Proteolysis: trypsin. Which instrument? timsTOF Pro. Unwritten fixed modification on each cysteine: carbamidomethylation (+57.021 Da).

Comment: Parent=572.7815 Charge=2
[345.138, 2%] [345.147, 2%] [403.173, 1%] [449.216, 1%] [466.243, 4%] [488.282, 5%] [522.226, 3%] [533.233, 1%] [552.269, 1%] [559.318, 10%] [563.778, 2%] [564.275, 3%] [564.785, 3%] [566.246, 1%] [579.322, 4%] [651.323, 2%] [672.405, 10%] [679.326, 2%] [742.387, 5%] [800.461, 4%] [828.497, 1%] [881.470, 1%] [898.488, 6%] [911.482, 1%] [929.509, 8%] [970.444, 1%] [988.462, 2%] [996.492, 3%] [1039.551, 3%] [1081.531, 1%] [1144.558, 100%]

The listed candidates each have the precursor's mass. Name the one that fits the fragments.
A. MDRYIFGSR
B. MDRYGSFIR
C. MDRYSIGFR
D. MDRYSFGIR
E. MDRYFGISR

Which one? A, MDRYIFGSR.

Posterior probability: 0.99
Peak annotations:
466.243 → y4
579.322 → y5
742.387 → y6
898.488 → y7
403.173 → b3
566.246 → b4
679.326 → b5
970.444 → b8
449.216 → y4-NH3
881.470 → y7-NH3
996.492 → y8-NH3
651.323 → a5
563.778 → precursor-H2O(2+)
564.275 → precursor-NH3(2+)
1144.558 → precursor
Probable co-eluting peptide: SQEQLAELAR (2+, m/z 572.80): b3 345.138, y4 488.282, y5 559.318, y6 672.405, y7 800.461, y8 929.509